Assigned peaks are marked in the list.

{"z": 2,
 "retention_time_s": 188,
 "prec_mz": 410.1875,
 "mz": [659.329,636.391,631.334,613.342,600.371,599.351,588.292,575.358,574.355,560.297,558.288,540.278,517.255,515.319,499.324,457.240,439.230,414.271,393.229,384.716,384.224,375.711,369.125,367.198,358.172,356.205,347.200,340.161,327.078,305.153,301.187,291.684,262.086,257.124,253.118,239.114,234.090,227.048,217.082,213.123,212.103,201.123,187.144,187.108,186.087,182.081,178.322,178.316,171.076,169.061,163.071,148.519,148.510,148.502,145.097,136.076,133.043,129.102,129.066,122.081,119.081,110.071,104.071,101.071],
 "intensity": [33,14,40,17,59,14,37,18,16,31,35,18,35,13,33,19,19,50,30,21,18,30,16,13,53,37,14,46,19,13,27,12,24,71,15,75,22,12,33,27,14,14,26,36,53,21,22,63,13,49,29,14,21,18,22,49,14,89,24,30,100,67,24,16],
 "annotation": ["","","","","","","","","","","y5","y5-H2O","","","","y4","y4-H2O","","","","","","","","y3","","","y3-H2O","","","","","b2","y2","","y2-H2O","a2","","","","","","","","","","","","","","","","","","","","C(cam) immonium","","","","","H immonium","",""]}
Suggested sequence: TC[+57.0215]TVTHT
Posterior probability: 98%
Also possible: n/a
Elemental formula: C32H54N10O13S
Calculated mass: 818.3593 Da
Error: +1.5 ppm
Matched intensity: 24%
Backbone bonds with an ion: 4 of 6
Neutral mass: 818.360 Da

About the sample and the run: Sample organism: Homo sapiens. Conditions of this sample: method: Orbitrap Fusion Lumos, chymotrypsin digest, EThcD. The digest was prepared with chymotrypsin. Precursors were fragmented using HCD.